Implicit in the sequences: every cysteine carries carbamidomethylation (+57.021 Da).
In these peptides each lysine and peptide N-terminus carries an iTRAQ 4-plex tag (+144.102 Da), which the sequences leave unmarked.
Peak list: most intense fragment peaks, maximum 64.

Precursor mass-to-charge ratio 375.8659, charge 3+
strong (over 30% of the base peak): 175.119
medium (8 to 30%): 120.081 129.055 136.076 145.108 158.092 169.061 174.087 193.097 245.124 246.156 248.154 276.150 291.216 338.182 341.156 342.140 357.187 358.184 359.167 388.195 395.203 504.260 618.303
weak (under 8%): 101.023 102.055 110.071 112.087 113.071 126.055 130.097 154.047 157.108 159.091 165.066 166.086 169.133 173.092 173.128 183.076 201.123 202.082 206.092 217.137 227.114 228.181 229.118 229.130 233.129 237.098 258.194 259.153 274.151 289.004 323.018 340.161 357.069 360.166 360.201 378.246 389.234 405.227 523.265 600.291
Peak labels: 175.119 [y1 +R], 338.182 [y2 +Y], 395.203 [y3 +G], 276.150 [b1 +M], 389.234 [b2 +L], 504.260 [b3 +D], 618.303 [b4 +N], 157.108 [y1-H2O], 158.092 [y1-NH3], 600.291 [b4-H2O], 248.154 [a1], 112.087 [R-NH3 immonium], 136.076 [Y immonium], 145.108 [tag ion]
First choice: MLDNLGYR
Assignment confidence: confident, 99%
Formula: C46[13C]3H80N13[15N]O14S; Calculated mass: 1124.5770 Da; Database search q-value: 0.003; Precursor neutral mass: 1124.576 Da

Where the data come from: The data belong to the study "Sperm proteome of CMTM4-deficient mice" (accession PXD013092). The sample under study is from Mus musculus. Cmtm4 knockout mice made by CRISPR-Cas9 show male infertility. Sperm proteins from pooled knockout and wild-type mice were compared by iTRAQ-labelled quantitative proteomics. Cleavage enzyme: trypsin. Run on Q Exactive.